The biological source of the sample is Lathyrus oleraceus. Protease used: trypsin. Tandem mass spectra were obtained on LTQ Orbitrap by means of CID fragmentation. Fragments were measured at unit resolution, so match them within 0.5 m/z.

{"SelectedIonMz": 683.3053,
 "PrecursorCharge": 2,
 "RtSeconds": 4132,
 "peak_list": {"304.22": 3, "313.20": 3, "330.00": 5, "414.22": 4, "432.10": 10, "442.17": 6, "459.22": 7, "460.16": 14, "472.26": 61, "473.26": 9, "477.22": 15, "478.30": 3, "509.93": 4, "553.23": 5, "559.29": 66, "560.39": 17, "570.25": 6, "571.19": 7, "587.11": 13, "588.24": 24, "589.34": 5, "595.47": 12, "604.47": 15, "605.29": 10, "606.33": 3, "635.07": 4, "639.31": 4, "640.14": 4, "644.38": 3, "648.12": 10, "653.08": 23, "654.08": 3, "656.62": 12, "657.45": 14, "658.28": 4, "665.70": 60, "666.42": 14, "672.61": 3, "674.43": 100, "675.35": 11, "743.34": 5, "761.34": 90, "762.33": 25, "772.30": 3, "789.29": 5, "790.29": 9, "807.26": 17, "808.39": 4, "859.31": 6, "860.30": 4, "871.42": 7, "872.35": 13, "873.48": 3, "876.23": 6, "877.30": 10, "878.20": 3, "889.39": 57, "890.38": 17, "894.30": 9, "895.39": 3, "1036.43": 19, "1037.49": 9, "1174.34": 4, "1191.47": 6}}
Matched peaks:
304.22,y2
472.26,y4
559.29,y5
761.34,y7
889.39,y8
1036.43,y9
604.47,y11 2+
648.12,y12 2+
330.00,b4
477.22,b5
605.29,b6
807.26,b8
894.30,b9
1191.47,b12
743.34,y7-H2O
871.42,y8-H2O
872.35,y8-NH3
595.47,y11-H2O 2+
313.20,b4-NH3
459.22,b5-H2O
460.16,b5-NH3
588.24,b6-NH3
789.29,b8-H2O
790.29,b8-NH3
877.30,b9-NH3
473.26,y4 isotope
478.30,b5 isotope
560.39,y5 isotope
589.34,b6-NH3 isotope
606.33,b6 isotope
762.33,y7 isotope
808.39,b8 isotope
873.48,y8-NH3 isotope
878.20,b9-NH3 isotope
890.38,y8 isotope
895.39,b9 isotope
1037.49,y9 isotope
Interpretation: ASGNFQSDSPAER
Posterior probability: 99%
Elemental formula: C55H84N18O23 | Backbone bonds with an ion: 9 of 12 | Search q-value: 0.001 | From protein: transketolase (KIW84_076434, A0A9D4VXU0) | Position in protein: 465-477 | Species: Pisum sativum | Neutral mass: 1364.596 Da | Order not shown by the fragments: G3-N4, S7-D8, P10-A11